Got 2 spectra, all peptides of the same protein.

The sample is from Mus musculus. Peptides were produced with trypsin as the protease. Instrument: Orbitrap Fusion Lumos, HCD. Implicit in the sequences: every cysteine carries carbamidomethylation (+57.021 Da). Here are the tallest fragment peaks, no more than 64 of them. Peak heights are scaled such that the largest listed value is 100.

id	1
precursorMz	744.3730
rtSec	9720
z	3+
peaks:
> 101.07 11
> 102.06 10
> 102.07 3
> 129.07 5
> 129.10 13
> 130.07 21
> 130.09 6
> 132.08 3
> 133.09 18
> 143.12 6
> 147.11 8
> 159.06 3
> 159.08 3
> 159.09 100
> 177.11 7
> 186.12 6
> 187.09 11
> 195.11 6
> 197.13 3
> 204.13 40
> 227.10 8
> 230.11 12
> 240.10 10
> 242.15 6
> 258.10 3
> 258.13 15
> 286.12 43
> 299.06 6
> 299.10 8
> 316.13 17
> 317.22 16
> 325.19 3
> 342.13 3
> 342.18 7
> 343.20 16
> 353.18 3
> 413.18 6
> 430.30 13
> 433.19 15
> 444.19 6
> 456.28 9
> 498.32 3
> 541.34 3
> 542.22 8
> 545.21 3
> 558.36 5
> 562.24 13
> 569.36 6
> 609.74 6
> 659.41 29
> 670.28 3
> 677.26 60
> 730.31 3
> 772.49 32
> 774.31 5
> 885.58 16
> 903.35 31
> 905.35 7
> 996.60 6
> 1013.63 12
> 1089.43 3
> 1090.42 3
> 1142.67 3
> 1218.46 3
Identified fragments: 147.11 is y(1) +K; 204.13 is y(2) +G; 317.22 is y(3) +L; 430.30 is y(4) +L; 558.36 is y(5) +Q; 659.41 is y(6) +T; 772.49 is y(7) +I; 885.58 is y(8) +L; 1013.63 is y(9) +Q; 1142.67 is y(10) +E; 286.12 is b(2) +(+26)-VC; 433.19 is b(3) +F; 562.24 is b(4) +E; 677.26 is b(5) +D; 774.31 is b(6) +P; 903.35 is b(7) +E; 1089.43 is b(8) +W; 1218.46 is b(9) +E; 129.10 is y(1)-H2O; 130.09 is y(1)-NH3; 186.12 is y(2)-H2O; 541.34 is y(5)-NH3; 996.60 is y(9)-NH3; 498.32 is y(9)-H2O^2; 258.13 is a(2); 227.10 is internal-PE; 230.11 is internal-TQ; 242.15 is internal-QL; 316.13 is internal-EW; 325.19 is internal-ITQ-H2O; 342.13 is internal-EDP; 343.20 is internal-ITQ; 413.18 is internal-PEW; 444.19 is internal-WEQ; 456.28 is internal-QLIT; 542.22 is internal-PEWE; 670.28 is internal-PEWEQ; 101.07 is imm(Q); 102.06 is imm(E); 159.09 is imm(W)
Call: (+26)-VCFEDPEWEQLITQLLGK
How sure: 90%
Competing matches: none

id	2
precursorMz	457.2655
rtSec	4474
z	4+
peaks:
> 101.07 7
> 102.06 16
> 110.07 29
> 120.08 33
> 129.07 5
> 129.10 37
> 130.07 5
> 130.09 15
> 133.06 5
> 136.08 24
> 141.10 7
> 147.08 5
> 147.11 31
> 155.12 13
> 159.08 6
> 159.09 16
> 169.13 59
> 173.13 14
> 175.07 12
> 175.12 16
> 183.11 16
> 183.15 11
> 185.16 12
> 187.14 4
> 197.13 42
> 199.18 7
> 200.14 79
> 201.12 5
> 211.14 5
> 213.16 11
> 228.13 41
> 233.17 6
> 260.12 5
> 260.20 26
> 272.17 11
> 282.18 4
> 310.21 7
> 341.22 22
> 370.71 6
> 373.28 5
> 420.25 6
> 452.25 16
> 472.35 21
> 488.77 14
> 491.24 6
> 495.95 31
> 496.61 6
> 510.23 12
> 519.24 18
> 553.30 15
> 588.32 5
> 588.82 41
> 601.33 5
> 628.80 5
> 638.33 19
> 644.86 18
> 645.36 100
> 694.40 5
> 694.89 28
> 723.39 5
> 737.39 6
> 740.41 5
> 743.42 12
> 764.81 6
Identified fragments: 175.12 is y(1) +R; 272.17 is y(2) +P; 740.41 is y(7); 370.71 is y(7)^2; 420.25 is y(8)^2 +V; 488.77 is y(9)^2 +H; 553.30 is y(10)^2 +Q(deam); 588.82 is y(11)^2 +A; 645.36 is y(12)^2 +L; 694.89 is y(13)^2 +V; 743.42 is y(14)^2 +P; 495.95 is y(14)^3; 228.13 is b(2) +NL; 341.22 is b(3) +L; 723.39 is y(7)-NH3; 200.14 is a(2); 101.07 is internal-AG-CO; 129.07 is internal-AG; 169.13 is internal-PV-CO; 183.15 is internal-LP-CO; 185.16 is internal-VL-CO; 197.13 is internal-PV; 211.14 is internal-LP; 213.16 is internal-VL; 310.21 is internal-LPV; 110.07 is imm(H)
Call: NLLPVLAQ(deam)HVAGPSRPR
How sure: 98%
Competing matches: none

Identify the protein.
Myb-binding protein 1A (Mybbp1a, Q7TPV4).

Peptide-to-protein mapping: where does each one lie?
NLLPVLAQHVAGPSRPR (1006-1022), VCFEDPEWEQLITQLLGK (1042-1059).

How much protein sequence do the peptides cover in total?
35/1344 residues (3%).